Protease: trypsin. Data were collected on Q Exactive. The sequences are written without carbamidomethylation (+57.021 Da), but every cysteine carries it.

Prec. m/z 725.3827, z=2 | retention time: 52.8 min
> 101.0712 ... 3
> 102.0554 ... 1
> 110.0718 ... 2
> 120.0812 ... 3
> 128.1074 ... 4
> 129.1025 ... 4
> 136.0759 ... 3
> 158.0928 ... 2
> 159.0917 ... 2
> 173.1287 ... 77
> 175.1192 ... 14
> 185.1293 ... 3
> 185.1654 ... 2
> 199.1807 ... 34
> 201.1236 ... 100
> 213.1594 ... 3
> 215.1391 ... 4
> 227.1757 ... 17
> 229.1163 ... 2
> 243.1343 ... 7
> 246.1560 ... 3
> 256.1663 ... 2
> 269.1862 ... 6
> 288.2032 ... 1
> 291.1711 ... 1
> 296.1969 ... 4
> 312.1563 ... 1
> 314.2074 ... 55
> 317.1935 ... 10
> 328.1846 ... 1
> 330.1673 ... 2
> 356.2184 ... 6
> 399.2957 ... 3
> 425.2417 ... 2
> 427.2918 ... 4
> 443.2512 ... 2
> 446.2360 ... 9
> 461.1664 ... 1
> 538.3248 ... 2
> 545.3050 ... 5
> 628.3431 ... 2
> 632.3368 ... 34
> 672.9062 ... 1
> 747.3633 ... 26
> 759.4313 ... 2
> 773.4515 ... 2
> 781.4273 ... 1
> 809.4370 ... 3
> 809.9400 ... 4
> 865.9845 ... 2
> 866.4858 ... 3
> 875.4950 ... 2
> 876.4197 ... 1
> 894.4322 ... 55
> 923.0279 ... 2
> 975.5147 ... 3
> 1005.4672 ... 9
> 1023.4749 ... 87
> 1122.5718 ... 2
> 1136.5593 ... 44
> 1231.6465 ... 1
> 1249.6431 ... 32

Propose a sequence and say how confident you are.
#1 TVLIEFDSVEAAR | 0.99

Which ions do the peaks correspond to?
b2 201.1236
y9 1023.4749
a2 173.1287
b3 314.2074
y8 894.4322
y10 1136.5593
y6 632.3368
int(LI-CO) 199.1807
y11 1249.6431
y7 747.3633
int(LI) 227.1757
y1 175.1192
y3 317.1935
y9-H2O 1005.4672
y4 446.2360
int(IE) 243.1343
int(LIE) 356.2184
y5 545.3050
b4 427.2918
int(IE-CO) 215.1391
b3-H2O 296.1969
immonium F 120.0812
a4 399.2957
y2 246.1560
int(VL) 213.1594
int(VE) 229.1163
int(VL-CO) 185.1654
y1-NH3 158.0928
b5-H2O 538.3248
immonium E 102.0554
y8-H2O 876.4197

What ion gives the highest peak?
m/z 201.1236 is b2: the first 2 residues (TV), charge 1+.

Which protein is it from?
DUF1330 domain-containing protein (FRAAL1385, Q0RQX9), residues 54 to 66.

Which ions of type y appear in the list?
y1, y2, y3, y4, y5, y6, y7, y8, y9, y10 and y11.

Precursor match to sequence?
Using the theoretical m/z of 725.3828, one obtains an error of -0.2 ppm.